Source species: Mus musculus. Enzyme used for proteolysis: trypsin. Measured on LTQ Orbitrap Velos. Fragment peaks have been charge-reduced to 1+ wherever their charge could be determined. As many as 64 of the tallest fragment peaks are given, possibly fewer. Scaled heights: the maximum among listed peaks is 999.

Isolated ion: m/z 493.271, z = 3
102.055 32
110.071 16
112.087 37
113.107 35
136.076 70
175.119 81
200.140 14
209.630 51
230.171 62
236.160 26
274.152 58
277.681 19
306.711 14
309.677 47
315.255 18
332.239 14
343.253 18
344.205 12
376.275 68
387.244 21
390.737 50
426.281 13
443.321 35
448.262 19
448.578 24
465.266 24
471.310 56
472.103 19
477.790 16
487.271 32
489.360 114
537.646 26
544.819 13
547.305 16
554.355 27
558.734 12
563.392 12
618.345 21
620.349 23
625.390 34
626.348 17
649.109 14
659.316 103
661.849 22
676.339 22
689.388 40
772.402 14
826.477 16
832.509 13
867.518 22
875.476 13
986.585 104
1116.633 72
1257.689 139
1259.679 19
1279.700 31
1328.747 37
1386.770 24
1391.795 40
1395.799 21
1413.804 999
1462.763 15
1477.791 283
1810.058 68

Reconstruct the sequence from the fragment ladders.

The precursor's neutral mass is 1476.791 Da, given m/z 493.271 and charge 3+.

From the C-terminus, the y series, with water plus one proton (19.018) as its origin:
y1 175.119: +156.101 = R
y 547.305: +372.186 = a gap, not read here
y 676.339: +129.034 = E
Beyond the last y ion, up to the whole peptide (MH+): 801.46 = a gap, not read here

b series, read from the N-terminus, starting from a proton (1.007):
b1 343.253: +342.246 = L/I with the terminal +229.16
b2 471.310: +128.057 = Q
b3 618.345: +147.035 = M(+15.99)
b4 689.388: +71.043 = A

b 689.388 plus y 676.339 differs from the neutral mass plus two protons by 113.08 = L/I

The steps fix (+229.16)-LQM(+15.99)ALE<372.186>R, where a mass stands for residues that they leave open. Read L as L or I.

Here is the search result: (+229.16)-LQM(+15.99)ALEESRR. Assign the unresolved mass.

Gap 372.186 -> ESR (372.176)
Its calculated mass is 1476.792 Da, and the precursor gives 1476.791.

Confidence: 99%
Ion assignments:
659.316 y5-NH3
175.119 y1
230.171 tag ion
274.152 y4(2+)
471.310 b2
209.630 y3(2+)
689.388 b4
112.087 imm(R-NH3)
443.321 a2
625.390 b4-CH4SO
487.271 p-H2O(3+)
102.055 imm(E)
554.355 b3-CH4SO
867.518 b6-CH4SO
676.339 y5
618.345 b3
315.255 a1
343.253 b1
547.305 y4
772.402 y6-NH3